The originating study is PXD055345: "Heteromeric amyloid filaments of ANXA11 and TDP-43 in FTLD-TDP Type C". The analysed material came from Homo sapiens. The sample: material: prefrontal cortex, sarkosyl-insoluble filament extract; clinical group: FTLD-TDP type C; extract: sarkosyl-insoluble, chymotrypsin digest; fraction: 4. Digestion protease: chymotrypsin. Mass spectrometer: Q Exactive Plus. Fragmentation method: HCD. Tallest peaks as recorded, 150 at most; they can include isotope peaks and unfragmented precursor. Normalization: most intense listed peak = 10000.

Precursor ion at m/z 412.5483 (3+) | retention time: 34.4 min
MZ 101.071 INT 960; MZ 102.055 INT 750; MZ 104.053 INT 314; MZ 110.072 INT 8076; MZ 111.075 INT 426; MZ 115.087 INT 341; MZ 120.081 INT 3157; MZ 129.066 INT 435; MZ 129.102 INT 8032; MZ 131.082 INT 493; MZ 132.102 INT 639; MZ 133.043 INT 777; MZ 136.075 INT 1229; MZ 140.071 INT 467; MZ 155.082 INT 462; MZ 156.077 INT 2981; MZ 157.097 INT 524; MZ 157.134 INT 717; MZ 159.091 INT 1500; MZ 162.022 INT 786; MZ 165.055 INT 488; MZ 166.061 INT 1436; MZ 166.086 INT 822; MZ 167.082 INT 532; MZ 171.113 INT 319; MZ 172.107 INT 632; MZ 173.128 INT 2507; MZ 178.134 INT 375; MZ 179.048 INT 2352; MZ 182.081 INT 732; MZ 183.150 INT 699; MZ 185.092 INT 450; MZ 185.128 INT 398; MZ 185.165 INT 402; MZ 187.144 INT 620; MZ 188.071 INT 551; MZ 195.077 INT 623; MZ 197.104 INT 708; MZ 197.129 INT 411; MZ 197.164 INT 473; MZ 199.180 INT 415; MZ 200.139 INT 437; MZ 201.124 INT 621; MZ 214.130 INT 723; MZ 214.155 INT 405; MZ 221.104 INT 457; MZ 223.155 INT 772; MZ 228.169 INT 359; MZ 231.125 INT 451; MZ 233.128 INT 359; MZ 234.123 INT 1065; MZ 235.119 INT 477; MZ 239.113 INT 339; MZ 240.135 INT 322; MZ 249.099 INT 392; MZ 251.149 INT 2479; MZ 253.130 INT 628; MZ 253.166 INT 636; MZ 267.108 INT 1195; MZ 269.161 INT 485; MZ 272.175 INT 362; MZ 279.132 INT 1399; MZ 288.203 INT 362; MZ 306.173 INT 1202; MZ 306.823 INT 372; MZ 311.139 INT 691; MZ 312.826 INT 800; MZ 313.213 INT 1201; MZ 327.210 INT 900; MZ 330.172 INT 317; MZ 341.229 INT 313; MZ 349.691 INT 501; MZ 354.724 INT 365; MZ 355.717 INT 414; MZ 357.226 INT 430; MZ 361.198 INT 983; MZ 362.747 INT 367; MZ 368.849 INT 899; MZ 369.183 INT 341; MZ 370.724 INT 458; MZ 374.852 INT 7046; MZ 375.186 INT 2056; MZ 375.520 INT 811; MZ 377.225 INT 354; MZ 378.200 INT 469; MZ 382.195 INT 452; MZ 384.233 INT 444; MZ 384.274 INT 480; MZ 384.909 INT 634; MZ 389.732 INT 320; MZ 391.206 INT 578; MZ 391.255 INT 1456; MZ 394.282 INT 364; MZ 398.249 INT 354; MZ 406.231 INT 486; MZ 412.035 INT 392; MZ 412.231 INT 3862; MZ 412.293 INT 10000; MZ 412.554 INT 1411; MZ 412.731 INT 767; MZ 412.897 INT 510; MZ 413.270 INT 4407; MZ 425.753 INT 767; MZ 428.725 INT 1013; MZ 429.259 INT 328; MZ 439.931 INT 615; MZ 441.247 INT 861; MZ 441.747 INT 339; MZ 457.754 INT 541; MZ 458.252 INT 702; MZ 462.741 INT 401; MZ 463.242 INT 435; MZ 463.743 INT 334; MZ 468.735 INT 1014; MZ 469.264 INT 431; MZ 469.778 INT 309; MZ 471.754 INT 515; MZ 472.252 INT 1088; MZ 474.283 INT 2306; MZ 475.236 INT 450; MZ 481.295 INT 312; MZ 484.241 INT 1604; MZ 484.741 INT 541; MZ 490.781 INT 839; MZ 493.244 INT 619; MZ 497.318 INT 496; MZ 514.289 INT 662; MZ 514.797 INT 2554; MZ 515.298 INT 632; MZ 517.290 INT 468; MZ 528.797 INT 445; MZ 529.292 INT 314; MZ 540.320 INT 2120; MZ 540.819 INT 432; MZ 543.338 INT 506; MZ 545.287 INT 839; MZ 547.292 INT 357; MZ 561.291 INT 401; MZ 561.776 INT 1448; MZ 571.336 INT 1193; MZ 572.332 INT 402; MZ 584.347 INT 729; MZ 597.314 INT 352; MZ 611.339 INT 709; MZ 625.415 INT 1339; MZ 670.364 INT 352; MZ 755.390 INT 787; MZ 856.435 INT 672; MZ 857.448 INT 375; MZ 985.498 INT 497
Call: LHETGSHIRW
Confidence: high
Modified residues: none | Calculated mass: 1234.6207 Da | Share of listed intensity explained: 25% | Source protein: Kinesin-like protein KIF1A (KIF1A, Q12756) | Taxon: Homo sapiens | Precursor neutral mass: 1234.623 Da | Residues whose order the peaks leave open: R9-W10
Matched peaks: E immonium = 102.055; H immonium = 110.072; H immonium 13C = 111.075; W immonium = 159.091; a2 = 223.155; b2 = 251.149; y4 2+ = 306.173; y5 2+ = 349.691; y2 = 361.198; y9 3+ = 374.852; y9 3+ 13C = 375.186; y9 3+ 13C2 = 375.520; y6 2+ = 378.200; y7 2+ = 428.725; y3 = 474.283; y8-H2O 2+ = 484.241; y8-H2O 2+ 13C = 484.741; y8 2+ = 493.244; y9 2+ = 561.776; y4 = 611.339; y6 = 755.390; y7 = 856.435; y8 = 985.498